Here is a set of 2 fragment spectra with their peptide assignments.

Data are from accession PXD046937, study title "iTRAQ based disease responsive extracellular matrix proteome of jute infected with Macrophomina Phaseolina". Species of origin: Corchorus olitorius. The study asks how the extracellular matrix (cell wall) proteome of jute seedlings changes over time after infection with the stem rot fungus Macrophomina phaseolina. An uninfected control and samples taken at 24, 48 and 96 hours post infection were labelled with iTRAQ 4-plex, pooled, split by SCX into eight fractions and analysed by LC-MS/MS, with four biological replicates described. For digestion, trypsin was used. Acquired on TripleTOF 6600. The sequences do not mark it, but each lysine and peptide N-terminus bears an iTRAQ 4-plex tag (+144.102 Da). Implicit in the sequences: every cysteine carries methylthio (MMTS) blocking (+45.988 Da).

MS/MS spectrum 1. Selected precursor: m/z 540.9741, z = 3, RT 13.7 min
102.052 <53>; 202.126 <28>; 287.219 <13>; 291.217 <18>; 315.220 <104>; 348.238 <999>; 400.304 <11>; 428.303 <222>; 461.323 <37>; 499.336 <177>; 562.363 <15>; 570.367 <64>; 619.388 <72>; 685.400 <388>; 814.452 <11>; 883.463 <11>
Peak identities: y1 +K (291.217) | y2 +G (348.238) | y3 +I (461.323) | y4 +T (562.363) | y5 +G (619.388) | b2 +GI (315.220) | b3 +L (428.303) | b4 +A (499.336) | b5 +A (570.367) | b6 +D (685.400) | b7 +E (814.452) | b8-H2O (883.463) | a2 (287.219) | a3 (400.304)
Best hit: GILAADESTGTIGK
Match confidence: near certain
Modified residues: only the fixed ones; Formula: C64[13C]6H121N17[15N]2O24; Monoisotopic mass: 1619.8974 Da; Explained intensity: 96%; Cleavages seen: 11 of 13; Precursor neutral mass: 1619.900 Da; Order not shown by the fragments: G1-I2, S8-T9

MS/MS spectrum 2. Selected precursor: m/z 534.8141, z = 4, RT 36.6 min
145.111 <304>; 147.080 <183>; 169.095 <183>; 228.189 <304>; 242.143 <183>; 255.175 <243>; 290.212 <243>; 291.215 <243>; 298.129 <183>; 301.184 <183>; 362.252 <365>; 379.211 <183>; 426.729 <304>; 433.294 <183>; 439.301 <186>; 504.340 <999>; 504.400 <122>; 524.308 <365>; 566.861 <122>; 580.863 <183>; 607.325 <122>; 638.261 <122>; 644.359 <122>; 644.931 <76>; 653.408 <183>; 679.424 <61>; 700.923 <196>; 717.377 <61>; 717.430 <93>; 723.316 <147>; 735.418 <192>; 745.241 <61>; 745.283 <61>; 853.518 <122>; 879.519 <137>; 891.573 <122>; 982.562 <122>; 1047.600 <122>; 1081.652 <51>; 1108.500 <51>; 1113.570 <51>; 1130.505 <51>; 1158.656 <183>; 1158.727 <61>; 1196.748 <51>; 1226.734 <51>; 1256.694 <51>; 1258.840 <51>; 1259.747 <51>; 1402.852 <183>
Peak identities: y1 +K (291.215) | y2 +A (362.252) | y3 +A (433.294) | b2 +YA (379.211) | b4 +EV (607.325) | b5 +K (879.519) | b7 +PA (1047.600) | b7²⁺ (524.308) | whole tag (145.111)
Best hit: YAEVKPALQNMVAAAK
Match confidence: very likely
Modified residues: only the fixed ones; Formula: C88[13C]9H162N23[15N]3O25S; Monoisotopic mass: 2135.2138 Da; Explained intensity: 24%; Cleavages seen: 7 of 15; Precursor neutral mass: 2135.227 Da; Order not shown by the fragments: Y1-A2, E3-V4, P6-A7, L8-A13